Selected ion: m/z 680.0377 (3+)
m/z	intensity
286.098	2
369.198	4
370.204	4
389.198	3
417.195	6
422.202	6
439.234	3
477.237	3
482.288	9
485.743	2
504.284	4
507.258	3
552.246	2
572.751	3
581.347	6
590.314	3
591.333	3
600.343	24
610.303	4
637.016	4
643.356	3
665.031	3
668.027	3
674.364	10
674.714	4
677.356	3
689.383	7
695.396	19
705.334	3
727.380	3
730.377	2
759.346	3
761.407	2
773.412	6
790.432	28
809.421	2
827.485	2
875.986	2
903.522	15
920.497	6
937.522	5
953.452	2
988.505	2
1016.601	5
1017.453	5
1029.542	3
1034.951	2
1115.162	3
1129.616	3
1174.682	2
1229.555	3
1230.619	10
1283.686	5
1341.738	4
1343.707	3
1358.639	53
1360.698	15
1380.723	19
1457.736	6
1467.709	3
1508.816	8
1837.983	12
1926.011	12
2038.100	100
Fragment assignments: y3 (369.198) | b4 (417.195) | y4 (482.288) | y5 (581.347) | prec-NH3(3+) (674.364) | y6 (695.396) | b7 (773.412) | y15(2+) (875.986) | y8-NH3 (920.497) | y8 (937.522) | b11 (1230.619) | b12 (1343.707) | y12 (1380.723) | b13 (1457.736) | y13 (1508.816) | y16 (1837.983) | prec (2038.100)
Possible peptides:
- LSSELKN[+0.9840]AKEEINVLHGR (0.98)
Molecular formula: C87H148N26O30
Monoisotopic mass: 2037.0855 Da
Error: +2.8 ppm
Share of listed intensity explained: 45%
Bond coverage: 12 of 17
Species: Homo sapiens
Order taken from the database: L1-S2, A8-E10, H16-R18

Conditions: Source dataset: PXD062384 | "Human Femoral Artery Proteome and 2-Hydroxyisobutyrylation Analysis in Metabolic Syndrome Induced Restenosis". The specimen is from Homo sapiens. Proteins were cut into peptides with trypsin. The mass spectrometer used for acquisition was timsTOF Pro. The peak lists were processed by MaxQuant, which moves fragments of known charge to their 1+ m/z.